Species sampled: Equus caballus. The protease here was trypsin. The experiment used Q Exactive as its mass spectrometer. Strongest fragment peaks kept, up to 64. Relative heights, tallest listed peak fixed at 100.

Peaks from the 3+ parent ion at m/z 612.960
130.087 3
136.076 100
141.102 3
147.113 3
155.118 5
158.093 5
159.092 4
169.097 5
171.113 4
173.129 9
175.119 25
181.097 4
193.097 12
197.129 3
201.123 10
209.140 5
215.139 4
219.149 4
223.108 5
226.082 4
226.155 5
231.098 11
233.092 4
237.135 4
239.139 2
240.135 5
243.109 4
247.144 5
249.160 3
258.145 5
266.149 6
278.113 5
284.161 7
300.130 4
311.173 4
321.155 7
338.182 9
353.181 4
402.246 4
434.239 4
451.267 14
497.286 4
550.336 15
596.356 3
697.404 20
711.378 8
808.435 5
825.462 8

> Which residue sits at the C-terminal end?
Arginine (R).

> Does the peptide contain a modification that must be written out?
None.

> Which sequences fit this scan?
YNQGNQSGYQFVLYR, probability 99%

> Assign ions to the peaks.
imm Y (136.076) | y(1)-NH3 (158.093) | y(1) (175.119) | internal FV-CO (219.149) | internal NQ (243.109) | internal FV (247.144) | b(2) (278.113) | internal NQG (300.130) | y(2)-NH3 (321.155) | y(2) (338.182) | y(3)-NH3 (434.239) | y(3) (451.267) | y(4) (550.336) | y(5) (697.404) | y(6)-NH3 (808.435) | y(6) (825.462)

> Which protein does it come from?
Thiol proteinase inhibitor (KNG1, A0A5F5PUE2), residues 43 to 57.